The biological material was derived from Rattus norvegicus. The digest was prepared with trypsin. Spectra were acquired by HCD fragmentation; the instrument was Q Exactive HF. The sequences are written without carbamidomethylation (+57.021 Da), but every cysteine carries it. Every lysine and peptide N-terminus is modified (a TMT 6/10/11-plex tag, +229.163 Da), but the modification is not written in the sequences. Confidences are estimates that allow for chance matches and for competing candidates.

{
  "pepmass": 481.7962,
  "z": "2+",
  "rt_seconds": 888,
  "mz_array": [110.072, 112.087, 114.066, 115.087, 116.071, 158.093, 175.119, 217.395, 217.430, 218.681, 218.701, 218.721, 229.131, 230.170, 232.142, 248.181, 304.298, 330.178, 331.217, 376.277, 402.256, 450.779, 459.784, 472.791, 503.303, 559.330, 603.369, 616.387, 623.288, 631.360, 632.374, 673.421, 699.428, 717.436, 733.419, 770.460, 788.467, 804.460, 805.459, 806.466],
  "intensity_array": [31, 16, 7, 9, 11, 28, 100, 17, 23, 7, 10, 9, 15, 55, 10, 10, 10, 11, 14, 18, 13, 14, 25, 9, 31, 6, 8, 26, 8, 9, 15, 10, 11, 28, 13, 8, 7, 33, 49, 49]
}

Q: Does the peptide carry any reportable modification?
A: Negative.

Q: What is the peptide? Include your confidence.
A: TATITAR
Estimated probability: 98%

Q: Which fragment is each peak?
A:
y1: 175.12
y6: 632.37
b1: 331.22
b2: 402.26
b3: 503.30
b4: 616.39
b5: 717.44
b6: 788.47
y1-NH3: 158.09
y2-NH3: 229.13
y3-NH3: 330.18
b5-H2O: 699.43
b6-H2O: 770.46
precursor-H2O 2+: 472.79
imm R-NH3: 112.09
cleaved tag: 230.17

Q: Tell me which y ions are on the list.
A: y1 and y6.

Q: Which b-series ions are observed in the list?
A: b1, b2, b3, b4, b5 and b6.

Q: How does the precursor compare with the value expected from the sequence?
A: The computed m/z is 481.7952; the error is therefore +2.0 ppm.

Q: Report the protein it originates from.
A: E3 ubiquitin-protein ligase UBR4 (Ubr4, Q2TL32), residues 2274 to 2280; it is shared, with other genes numbering 1.